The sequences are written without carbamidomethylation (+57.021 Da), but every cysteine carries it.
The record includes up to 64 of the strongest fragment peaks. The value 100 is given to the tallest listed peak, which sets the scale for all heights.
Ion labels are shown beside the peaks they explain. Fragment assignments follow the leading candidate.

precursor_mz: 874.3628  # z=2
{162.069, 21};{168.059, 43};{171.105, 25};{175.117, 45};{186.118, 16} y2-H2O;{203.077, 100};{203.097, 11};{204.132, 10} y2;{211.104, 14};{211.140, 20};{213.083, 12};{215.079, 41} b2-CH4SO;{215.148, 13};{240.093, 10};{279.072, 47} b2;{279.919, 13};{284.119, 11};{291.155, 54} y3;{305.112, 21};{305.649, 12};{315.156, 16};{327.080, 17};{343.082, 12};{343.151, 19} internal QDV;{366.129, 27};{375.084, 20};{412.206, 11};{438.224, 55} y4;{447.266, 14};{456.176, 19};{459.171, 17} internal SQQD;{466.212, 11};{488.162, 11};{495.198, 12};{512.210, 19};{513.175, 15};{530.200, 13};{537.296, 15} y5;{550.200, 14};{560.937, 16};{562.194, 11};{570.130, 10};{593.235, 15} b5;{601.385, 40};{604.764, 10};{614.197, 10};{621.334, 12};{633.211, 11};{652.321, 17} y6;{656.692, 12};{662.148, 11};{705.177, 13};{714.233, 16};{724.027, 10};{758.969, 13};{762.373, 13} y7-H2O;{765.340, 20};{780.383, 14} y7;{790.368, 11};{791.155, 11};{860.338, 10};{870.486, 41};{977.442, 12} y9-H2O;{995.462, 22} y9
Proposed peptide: M(+15.99)MSNLCSQQDVFSGK (about even, 55%); MM(+15.99)SNLCSQQDVFSGK (less likely, 30%)
Protein match: Albumin (ALB, P19121)
Location: 288-302
Organism: Gallus gallus

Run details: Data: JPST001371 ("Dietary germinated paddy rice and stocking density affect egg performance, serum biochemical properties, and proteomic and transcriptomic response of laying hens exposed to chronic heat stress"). Sample origin: Gallus gallus. Sample details: strain: Hy-line Brown; material: serum; heat stress: chronic cyclic 27-35 °C; method: nanoLC-MS/MS Q-TOF positive mode. For digestion, trypsin was used.